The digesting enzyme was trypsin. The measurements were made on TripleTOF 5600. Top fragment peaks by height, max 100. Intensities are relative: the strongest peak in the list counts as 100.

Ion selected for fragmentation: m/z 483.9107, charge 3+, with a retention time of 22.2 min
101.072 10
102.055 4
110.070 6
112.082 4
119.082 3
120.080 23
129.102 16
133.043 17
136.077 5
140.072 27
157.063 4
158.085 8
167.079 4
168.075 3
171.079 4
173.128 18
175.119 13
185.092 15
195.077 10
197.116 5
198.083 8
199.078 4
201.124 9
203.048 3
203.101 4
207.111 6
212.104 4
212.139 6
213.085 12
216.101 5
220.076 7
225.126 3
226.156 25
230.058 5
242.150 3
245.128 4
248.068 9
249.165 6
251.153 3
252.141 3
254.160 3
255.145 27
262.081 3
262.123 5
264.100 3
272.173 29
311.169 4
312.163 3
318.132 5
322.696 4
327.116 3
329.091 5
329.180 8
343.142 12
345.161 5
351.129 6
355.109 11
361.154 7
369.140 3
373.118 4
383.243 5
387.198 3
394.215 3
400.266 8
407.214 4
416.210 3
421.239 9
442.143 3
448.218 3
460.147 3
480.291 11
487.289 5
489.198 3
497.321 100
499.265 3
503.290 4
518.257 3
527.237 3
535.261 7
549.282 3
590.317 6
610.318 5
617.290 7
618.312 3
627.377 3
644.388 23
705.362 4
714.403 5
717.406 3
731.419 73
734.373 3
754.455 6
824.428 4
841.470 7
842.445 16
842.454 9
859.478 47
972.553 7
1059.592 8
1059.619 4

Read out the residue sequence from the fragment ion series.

A neutral mass of 1448.710 Da follows from the precursor at m/z 483.9107 with charge 3+.

Starting from water plus a proton (19.018), the y series reads from the C-terminus:
y1 175.119: +156.101 = R
y2 272.173: +97.054 = P
y3 400.266: +128.093 = K
y4 497.321: +97.055 = P
y5 644.388: +147.067 = F
y6 731.419: +87.031 = S
y7 859.478: +128.059 = Q
y8 972.553: +113.075 = L/I
y9 1059.592: +87.039 = S
From the last y ion up to MH+: 390.13 = an unread stretch

That gives <gap 390.13>SLQSFPKPR; these steps do not settle the rest. Read L as L or I.

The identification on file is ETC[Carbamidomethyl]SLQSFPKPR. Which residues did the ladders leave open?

ETC[Carbamidomethyl] weighs 390.121, for the gap of 390.13.
The peptide's calculated mass is 1448.708 Da.

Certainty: 99%
Identified fragments: y1 (175.119), y2 (272.173), y3 (400.266), y4 (497.321), y4(2+) (249.165), y5 (644.388), y5(2+) (322.696), y6 (731.419), y7 (859.478), y8 (972.553), y9 (1059.592), y10(2+) (610.318), y10(3+) (407.214), y2-H2O (254.160), y2-NH3 (255.145), y3-NH3 (383.243), y4-NH3 (480.291), y6-NH3 (714.403), y7-H2O (841.470), y7-NH3 (842.454), y7-H2O(2+) (421.239), b2-H2O (213.085), b3-H2O (373.118), b4-H2O (460.147), a1 (102.055), a2 (203.101), int. SL-CO (173.128), int. SL (201.124), int. C[Carbamidomethyl]S-CO (220.076), int. PK (226.156), int. C[Carbamidomethyl]S-H2O (230.058), int. LQ (242.150), int. FP (245.128), int. C[Carbamidomethyl]S (248.068), int. SLQ-H2O (311.169), int. SLQ (329.180), int. C[Carbamidomethyl]SL-H2O (343.142), int. C[Carbamidomethyl]SL (361.154), imm. Q (101.072), imm. F (120.080), imm. C(cam) (133.043)